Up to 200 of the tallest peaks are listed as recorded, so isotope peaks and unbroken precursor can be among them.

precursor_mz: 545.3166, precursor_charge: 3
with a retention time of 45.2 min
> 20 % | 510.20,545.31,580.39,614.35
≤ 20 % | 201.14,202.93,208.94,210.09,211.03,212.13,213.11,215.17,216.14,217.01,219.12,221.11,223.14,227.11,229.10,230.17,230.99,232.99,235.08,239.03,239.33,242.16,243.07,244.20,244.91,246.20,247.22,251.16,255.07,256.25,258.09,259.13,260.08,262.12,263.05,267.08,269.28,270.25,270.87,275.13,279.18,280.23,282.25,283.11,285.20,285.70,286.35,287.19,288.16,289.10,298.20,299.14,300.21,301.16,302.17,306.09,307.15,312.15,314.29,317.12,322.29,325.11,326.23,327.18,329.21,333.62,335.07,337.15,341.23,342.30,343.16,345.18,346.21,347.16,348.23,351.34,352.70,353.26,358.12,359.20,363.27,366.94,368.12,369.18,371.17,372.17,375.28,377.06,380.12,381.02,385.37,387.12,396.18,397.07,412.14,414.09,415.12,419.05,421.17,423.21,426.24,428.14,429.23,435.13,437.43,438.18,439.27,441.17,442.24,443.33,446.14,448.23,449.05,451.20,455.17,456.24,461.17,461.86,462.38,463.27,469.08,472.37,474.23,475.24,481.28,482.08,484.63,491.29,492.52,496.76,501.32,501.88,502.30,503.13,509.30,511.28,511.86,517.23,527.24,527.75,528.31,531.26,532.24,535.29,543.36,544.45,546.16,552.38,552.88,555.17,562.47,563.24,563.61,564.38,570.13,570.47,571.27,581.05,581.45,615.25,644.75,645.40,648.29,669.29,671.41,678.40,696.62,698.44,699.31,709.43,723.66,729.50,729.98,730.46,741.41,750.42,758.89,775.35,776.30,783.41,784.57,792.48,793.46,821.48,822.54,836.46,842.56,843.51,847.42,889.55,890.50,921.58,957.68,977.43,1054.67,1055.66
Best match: [+43.0058]-RVPLAPDIDAAIIAR, fairly high
Mods: carbamylation on the N-terminus
Elemental formula: C72H124N22O21
Mass error: -1.9 ppm
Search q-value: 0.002
Peak annotations:
b5: 580.39
y6: 614.35
y7: 729.50
b7: 792.48
b4: 509.30
y3: 359.20
y4: 472.37
y8: 842.56
a5: 552.38
b7 13C: 793.46
y10: 1054.67
y11^2: 563.61
y3-H2O: 341.23
y6 13C: 615.25
y8 13C: 843.51
y2: 246.20
y10 13C: 1055.66

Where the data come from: Enzymatic digestion was performed using trypsin. Fragmentation type: HCD. Low-resolution MS/MS; allow 0.5 m/z on fragment masses.